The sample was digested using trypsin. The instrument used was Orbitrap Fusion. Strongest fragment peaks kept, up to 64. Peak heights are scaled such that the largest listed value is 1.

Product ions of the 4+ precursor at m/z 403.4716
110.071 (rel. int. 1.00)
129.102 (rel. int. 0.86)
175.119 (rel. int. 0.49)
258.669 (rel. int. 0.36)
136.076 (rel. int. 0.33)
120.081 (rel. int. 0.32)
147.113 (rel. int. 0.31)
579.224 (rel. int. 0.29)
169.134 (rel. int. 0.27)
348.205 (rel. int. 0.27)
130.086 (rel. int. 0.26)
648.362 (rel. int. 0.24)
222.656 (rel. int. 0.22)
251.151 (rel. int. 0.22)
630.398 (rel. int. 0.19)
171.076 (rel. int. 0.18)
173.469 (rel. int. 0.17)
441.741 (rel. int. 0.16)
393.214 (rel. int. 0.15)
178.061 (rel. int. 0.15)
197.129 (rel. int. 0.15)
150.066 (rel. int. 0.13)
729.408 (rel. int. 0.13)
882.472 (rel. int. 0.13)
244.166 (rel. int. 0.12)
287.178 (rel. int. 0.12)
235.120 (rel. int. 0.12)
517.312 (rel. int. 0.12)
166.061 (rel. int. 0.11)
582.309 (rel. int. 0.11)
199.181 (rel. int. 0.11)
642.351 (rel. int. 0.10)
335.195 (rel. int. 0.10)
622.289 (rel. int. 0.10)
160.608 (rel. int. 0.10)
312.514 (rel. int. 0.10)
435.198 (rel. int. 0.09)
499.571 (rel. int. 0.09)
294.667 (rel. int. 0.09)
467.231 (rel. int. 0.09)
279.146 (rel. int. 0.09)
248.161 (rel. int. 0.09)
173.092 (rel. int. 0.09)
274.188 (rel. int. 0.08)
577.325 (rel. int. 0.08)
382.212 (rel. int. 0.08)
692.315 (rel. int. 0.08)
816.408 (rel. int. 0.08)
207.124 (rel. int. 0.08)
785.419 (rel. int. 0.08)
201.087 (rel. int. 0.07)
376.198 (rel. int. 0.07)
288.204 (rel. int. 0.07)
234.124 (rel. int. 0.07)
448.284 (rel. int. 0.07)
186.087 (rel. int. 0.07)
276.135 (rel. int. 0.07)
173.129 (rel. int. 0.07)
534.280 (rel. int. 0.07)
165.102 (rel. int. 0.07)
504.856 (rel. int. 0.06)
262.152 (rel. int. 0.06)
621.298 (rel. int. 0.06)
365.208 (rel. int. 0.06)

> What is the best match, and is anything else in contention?
1) PLHPVANPHAEISTK	99%

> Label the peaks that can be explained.
110.071  immonium H
129.102  y1-H2O
130.086  y1-NH3
147.113  y1
248.161  y2
335.195  y3
348.205  b3
365.208  b7++
382.212  int. PVAN
393.214  y7++
435.198  int. PHAE
441.741  y8++
448.284  y4
534.280  y10++
577.325  y5
582.309  b11++
648.362  y6
729.408  b7
785.419  y7
882.472  y8

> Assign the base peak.
m/z 110.071 corresponds to immonium H, i.e. the immonium ion of histidine.

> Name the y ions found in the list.
y1, y2, y3, y4, y5, y6, y7, y8 and y10.

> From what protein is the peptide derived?
Cell growth-regulating nucleolar protein (LYAR, Q9NX58), residues 154 to 168.

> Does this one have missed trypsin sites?
No, none.